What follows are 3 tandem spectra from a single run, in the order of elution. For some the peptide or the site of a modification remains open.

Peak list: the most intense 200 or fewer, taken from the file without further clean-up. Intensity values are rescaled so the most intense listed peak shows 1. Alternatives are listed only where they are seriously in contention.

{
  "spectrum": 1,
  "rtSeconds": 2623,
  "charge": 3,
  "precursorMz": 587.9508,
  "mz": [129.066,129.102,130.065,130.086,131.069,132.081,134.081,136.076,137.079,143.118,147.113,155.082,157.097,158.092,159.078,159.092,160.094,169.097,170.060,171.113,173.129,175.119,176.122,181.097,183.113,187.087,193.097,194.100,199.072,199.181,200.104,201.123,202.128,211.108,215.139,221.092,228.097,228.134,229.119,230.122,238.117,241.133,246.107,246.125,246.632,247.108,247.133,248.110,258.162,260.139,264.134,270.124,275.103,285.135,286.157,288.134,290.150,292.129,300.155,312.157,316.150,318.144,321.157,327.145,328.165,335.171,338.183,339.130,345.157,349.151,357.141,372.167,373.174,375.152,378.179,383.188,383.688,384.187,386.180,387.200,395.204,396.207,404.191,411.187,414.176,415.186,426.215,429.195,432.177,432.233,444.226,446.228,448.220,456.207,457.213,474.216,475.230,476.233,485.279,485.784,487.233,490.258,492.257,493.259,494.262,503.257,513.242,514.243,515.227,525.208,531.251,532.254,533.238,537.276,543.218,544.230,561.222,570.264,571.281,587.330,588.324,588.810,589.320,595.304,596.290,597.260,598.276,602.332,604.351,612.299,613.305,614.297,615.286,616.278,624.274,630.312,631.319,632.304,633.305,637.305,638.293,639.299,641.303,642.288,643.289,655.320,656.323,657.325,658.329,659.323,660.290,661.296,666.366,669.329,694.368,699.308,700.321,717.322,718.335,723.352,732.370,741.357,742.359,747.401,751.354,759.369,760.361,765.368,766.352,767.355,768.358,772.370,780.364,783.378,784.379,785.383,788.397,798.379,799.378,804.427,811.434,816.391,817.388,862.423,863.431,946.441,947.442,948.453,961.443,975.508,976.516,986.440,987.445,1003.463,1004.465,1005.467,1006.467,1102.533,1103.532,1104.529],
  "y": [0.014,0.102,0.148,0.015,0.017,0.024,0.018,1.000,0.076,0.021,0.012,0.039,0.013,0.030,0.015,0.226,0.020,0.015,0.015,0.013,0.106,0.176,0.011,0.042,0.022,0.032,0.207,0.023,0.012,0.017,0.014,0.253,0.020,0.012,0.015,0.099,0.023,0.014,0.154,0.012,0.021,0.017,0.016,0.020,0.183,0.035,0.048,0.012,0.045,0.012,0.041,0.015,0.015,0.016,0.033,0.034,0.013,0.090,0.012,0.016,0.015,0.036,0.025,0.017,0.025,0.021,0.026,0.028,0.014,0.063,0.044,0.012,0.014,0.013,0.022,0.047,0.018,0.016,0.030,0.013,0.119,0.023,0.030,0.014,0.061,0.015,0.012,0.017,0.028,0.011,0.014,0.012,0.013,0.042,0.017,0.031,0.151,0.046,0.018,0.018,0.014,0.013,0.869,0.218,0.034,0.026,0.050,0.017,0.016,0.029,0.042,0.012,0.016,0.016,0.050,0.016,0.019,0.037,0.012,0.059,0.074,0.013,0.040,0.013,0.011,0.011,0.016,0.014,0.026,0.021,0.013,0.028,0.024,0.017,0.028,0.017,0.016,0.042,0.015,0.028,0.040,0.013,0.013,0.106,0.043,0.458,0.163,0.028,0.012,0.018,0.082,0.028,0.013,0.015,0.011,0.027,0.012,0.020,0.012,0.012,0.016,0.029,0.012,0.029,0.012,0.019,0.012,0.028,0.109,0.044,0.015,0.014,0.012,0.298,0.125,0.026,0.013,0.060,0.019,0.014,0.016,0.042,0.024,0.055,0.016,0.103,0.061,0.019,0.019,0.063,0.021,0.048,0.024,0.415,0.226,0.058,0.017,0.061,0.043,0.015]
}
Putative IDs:
  [Acetyl]-VSSGTWVGYQYPGYR: 80%
Explained peaks: [(175.12, "y1"), (338.18, "y2"), (395.20, "y3"), (492.26, "y4"), (246.63, "y4++"), (655.32, "y5"), (328.17, "y5++"), (783.38, "y6"), (946.44, "y7"), (1003.46, "y8"), (1102.53, "y9"), (229.12, "b2"), (316.15, "b3"), (373.17, "b4"), (474.22, "b5"), (759.37, "b7"), (816.39, "b8"), (158.09, "y1-NH3"), (321.16, "y2-NH3"), (378.18, "y3-NH3"), (475.23, "y4-NH3"), (238.12, "y4-NH3++"), (638.29, "y5-NH3"), (766.35, "y6-NH3"), (986.44, "y8-NH3"), (211.11, "b2-H2O"), (456.21, "b5-H2O"), (642.29, "b6-H2O"), (741.36, "b7-H2O"), (798.38, "b8-H2O"), (961.44, "b9-H2O"), (201.12, "a2"), (446.23, "a5"), (788.40, "a8"), (129.10, "internal VG-CO"), (155.08, "internal PG"), (157.10, "internal VG"), (159.08, "internal GT"), (193.10, "internal GY-CO"), (221.09, "internal GY"), (228.10, "internal SGT-H2O"), (246.11, "internal SGT"), (258.16, "internal WV-CO"), (260.14, "internal TW-CO"), (264.13, "internal YQ-CO"), (270.12, "internal TW-H2O"), (286.16, "internal WV"), (288.13, "internal TW"), (292.13, "internal YQ"), (318.14, "internal YPG"), (327.15, "internal GTW-H2O"), (345.16, "internal GTW"), (349.15, "internal GYQ"), (387.20, "internal TWV"), (444.23, "internal GTWV"), (448.22, "internal VGYQ"), (136.08, "imm. Y"), (159.09, "imm. W"), (137.08, "imm. Y iso1"), (160.09, "imm. W iso1"), (176.12, "y1 iso1"), (194.10, "internal GY-CO iso1"), (202.13, "a2 iso1"), (230.12, "b2 iso1"), (247.13, "y4++ iso1"), (396.21, "y3 iso1"), (457.21, "b5-H2O iso1"), (476.23, "y4-NH3 iso1"), (493.26, "y4 iso1"), (494.26, "y4 iso2"), (639.30, "y5-NH3 iso1"), (643.29, "b6-H2O iso1"), (656.32, "y5 iso1"), (657.33, "y5 iso2"), (658.33, "y5 iso3"), (742.36, "b7-H2O iso1"), (767.36, "y6-NH3 iso1"), (768.36, "y6-NH3 iso2"), (784.38, "y6 iso1"), (785.38, "y6 iso2"), (799.38, "b8-H2O iso1"), (817.39, "b8 iso1"), (947.44, "y7 iso1"), (948.45, "y7 iso2"), (987.45, "y8-NH3 iso1"), (1004.47, "y8 iso1"), (1005.47, "y8 iso2"), (1006.47, "y8 iso3"), (1103.53, "y9 iso1"), (1104.53, "y9 iso2")]

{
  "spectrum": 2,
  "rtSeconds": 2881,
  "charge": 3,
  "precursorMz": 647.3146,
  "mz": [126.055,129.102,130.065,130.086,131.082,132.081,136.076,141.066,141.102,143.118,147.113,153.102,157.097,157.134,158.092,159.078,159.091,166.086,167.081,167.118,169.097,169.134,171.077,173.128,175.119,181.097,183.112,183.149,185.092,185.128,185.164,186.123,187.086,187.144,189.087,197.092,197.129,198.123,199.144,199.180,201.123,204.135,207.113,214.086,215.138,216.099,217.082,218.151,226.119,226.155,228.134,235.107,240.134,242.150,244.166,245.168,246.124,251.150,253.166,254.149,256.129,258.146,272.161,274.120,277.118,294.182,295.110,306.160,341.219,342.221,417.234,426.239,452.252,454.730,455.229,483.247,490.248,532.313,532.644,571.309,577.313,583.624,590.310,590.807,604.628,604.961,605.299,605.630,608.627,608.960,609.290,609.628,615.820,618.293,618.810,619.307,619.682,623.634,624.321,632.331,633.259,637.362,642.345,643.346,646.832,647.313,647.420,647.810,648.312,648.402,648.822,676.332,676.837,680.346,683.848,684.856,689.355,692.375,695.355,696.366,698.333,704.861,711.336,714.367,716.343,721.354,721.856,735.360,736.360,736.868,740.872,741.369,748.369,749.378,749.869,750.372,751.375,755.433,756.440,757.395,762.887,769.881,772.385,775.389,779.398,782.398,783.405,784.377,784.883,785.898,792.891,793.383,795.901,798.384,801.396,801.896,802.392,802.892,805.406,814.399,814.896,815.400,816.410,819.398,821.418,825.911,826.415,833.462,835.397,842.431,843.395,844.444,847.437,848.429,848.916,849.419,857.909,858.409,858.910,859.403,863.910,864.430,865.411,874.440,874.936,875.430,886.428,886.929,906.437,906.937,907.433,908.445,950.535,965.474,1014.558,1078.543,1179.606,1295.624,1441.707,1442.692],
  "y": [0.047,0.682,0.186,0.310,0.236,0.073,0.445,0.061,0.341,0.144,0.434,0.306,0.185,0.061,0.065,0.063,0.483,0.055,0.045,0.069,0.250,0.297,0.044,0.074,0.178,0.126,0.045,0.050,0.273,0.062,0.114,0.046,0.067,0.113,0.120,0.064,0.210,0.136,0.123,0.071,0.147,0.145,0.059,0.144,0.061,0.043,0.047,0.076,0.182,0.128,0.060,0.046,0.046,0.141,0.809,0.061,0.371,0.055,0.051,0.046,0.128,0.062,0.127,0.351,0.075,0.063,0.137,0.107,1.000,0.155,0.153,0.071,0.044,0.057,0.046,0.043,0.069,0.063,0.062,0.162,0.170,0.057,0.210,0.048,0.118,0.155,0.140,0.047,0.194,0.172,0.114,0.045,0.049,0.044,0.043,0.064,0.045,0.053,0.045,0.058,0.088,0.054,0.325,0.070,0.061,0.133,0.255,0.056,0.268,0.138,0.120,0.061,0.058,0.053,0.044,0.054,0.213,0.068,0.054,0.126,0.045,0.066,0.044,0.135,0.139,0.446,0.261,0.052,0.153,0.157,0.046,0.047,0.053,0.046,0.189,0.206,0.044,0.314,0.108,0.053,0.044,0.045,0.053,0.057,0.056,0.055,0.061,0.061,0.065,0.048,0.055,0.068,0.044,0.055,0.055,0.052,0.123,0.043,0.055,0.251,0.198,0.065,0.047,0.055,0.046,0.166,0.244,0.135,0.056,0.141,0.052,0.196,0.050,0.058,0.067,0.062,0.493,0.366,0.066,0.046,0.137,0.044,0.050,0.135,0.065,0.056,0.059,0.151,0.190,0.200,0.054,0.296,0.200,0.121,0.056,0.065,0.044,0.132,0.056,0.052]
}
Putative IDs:
  [Carbamidomethyl]-APSWFDTGLSEM[Oxidation]RLEK: 75%
Explained peaks: [(147.11, "y1"), (692.38, "y5"), (821.42, "y6"), (908.45, "y7"), (454.73, "y7++"), (1078.54, "y9"), (1179.61, "y10"), (590.31, "y10++"), (1441.71, "y12"), (721.35, "y12++"), (814.40, "y13++"), (857.91, "y14++"), (906.44, "y15++"), (604.63, "y15+++"), (226.12, "b2"), (129.10, "y1-H2O"), (130.09, "y1-NH3"), (258.15, "y2-H2O"), (1014.56, "y9-CH4SO"), (689.36, "y12-CH4SO++"), (782.40, "y13-CH4SO++"), (825.91, "y14-CH4SO++"), (874.44, "y15-CH4SO++"), (198.12, "a2"), (647.31, "parent+++"), (254.15, "internal TGL-H2O"), (272.16, "internal TGL"), (159.09, "imm. W"), (455.23, "y7++ iso1"), (590.81, "y10++ iso1"), (604.96, "y15+++ iso1"), (605.30, "y15+++ iso2"), (605.63, "y15+++ iso3"), (721.86, "y12++ iso1"), (814.90, "y13++ iso1"), (815.40, "y13++ iso2"), (826.42, "y14-CH4SO++ iso1"), (858.41, "y14++ iso1"), (858.91, "y14++ iso2"), (874.94, "y15-CH4SO++ iso1"), (875.43, "y15-CH4SO++ iso2"), (906.94, "y15++ iso1"), (907.43, "y15++ iso2")]

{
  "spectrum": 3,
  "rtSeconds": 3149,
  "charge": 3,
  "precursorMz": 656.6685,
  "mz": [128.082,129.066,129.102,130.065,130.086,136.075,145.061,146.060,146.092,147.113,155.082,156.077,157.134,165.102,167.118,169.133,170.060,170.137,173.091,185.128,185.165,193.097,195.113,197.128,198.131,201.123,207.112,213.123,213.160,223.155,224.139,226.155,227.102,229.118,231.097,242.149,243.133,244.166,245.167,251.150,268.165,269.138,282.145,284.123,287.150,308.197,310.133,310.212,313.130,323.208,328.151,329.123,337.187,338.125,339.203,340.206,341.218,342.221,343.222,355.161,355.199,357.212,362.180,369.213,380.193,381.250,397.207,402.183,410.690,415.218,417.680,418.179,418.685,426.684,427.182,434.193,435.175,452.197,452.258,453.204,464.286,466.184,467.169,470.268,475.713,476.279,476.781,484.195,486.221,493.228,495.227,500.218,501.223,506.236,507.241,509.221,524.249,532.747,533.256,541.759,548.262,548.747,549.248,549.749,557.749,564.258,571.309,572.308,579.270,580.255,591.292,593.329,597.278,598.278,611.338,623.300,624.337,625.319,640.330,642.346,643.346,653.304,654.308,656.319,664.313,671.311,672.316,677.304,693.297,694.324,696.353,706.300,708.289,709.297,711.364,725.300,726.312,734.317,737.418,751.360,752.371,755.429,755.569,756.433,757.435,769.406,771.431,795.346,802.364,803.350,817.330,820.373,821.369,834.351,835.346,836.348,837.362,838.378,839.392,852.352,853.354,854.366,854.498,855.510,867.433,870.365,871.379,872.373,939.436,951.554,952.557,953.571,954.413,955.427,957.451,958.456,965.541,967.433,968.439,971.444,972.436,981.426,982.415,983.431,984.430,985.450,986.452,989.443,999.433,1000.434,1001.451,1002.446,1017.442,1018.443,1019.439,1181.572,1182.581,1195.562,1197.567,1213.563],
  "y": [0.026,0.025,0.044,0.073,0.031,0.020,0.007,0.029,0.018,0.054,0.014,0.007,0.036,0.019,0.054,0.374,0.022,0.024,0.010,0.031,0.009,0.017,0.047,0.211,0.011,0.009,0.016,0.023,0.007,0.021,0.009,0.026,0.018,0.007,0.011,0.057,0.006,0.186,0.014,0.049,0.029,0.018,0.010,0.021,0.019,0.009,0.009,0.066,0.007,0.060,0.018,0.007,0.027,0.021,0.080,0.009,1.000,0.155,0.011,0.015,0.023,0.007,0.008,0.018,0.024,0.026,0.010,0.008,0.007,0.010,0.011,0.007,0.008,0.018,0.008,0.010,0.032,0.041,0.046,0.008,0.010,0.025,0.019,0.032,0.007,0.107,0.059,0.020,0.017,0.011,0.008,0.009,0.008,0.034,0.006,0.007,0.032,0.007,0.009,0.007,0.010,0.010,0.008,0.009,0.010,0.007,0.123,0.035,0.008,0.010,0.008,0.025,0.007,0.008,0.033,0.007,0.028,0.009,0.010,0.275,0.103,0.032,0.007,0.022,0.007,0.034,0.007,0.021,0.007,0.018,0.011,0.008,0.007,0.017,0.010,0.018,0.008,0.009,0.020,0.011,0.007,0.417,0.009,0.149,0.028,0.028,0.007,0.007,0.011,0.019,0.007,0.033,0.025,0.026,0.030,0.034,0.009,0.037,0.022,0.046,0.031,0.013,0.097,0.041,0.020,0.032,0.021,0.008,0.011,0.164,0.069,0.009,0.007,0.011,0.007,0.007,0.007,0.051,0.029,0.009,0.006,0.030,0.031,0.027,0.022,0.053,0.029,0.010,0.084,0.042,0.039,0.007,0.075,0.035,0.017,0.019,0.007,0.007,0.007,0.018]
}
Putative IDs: unknown

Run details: Material from Homo sapiens was analysed. Sample conditions: material: lens fiber cells; extract: urea-insoluble fraction; lens region: cortex. The proteins underwent trypsin digestion. The instrument was Q Exactive, and the fragmentation method was HCD.